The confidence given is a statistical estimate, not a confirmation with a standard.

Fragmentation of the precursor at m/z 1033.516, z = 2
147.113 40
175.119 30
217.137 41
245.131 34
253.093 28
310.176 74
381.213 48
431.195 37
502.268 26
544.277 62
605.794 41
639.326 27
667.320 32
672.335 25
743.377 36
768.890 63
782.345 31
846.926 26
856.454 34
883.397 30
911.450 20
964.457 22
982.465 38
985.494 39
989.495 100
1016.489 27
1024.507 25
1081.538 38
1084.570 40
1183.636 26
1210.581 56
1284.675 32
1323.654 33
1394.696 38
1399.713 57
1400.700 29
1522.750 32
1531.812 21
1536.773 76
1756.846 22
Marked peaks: y_1 +K (147.113); y_2 +Y (310.176); y_3 +A (381.213); y_4 +Y (544.277); y_5 +Q (672.335); y_6 +A (743.377); y_7 +L (856.454); y_8 +E (985.494); y_9 +V (1084.570); y_10 +V (1183.636); y_11 +T (1284.675); y_12 +D (1399.713); y_13 +H (1536.773); y_13 2+ (768.890); y_15 2+ +GV (846.926); y_16 2+ +E (911.450); b_2 +ML (245.131); b_4 +EG (431.195); b_6 +VH (667.320); b_7 +D (782.345); b_8 +T (883.397); b_9 +V (982.465); b_10 +V (1081.538); b_11 +E (1210.581); b_11 2+ (605.794); b_12 +L (1323.654); b_13 +A (1394.696); b_14 +Q (1522.750); b_16 +YA (1756.846); b_9-H2O (964.457); a_2 (217.137); a_6 (639.326); precursor-H2O 2+ (1024.507); internal HD (253.093)
Rank 1: MLEGVHDTVVELAQYAYK
Confidence: 99%
Molecular formula: C93H144N22O29S; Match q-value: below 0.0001; Protein match: Phosphate acyltransferase (plsX, Q1D9B1); Protein positions: 251-268; Protein's organism: Myxococcus xanthus; Precursor neutral mass: 2065.017 Da; Order not fixed by the main ion series: M1-L2

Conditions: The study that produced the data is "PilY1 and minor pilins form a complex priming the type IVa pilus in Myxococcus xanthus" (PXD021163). Source organism: Myxococcus xanthus DK 1622. Sample details: strain: DK1622 derivative. The protease used was trypsin. The instrument used was Q Exactive.